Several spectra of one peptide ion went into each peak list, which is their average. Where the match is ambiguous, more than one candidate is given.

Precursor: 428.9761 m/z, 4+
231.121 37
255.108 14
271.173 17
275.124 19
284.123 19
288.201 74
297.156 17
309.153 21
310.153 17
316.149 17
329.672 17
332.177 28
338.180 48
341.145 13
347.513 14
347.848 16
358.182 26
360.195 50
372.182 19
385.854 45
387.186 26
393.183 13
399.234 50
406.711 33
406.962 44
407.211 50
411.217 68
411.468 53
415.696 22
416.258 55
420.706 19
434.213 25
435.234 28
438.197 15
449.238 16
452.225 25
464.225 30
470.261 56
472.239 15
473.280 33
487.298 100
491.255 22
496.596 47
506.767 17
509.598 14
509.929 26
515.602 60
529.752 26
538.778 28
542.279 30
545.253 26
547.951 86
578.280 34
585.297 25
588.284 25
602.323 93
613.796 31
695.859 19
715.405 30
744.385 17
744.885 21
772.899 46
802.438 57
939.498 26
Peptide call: APGPGEKHHSIDAQLR
Posterior probability: 99%
Alternative assignments: -
PTMs: none; Calculated mass: 1711.8754 Da; Backbone bonds with an ion: 12 of 15; Protein's organism: Zea mays
Ions assigned: y2-17 = 271.173 | internal HH = 275.124 | internal PGE = 284.123 | y2 = 288.201 | internal PGPG = 309.153 | internal SID = 316.149 | internal HSI = 338.180 | internal GPGE = 341.145 | internal SIDA = 387.186 | y3-17 = 399.234 | y15(4+) = 411.217 | y15(4+) iso1 = 411.468 | y3 = 416.258 | internal PGPGE = 438.197 | internal GEKH = 452.225 | y4 = 487.298 | y13(3+) = 496.596 | y14(3+) = 515.602 | y9(2+) = 538.778 | y15(3+) = 547.951 | y5-17 = 585.297 | y5 = 602.323 | b12(2+) = 613.796 | y12(2+) = 695.859 | y6 = 715.405 | y13(2+) = 744.385 | y13(2+) iso1 = 744.885 | y14(2+) = 772.899 | y7 = 802.438 | y8 = 939.498

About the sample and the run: Species of origin: Zea mays. The spectra were recorded with CID fragmentation.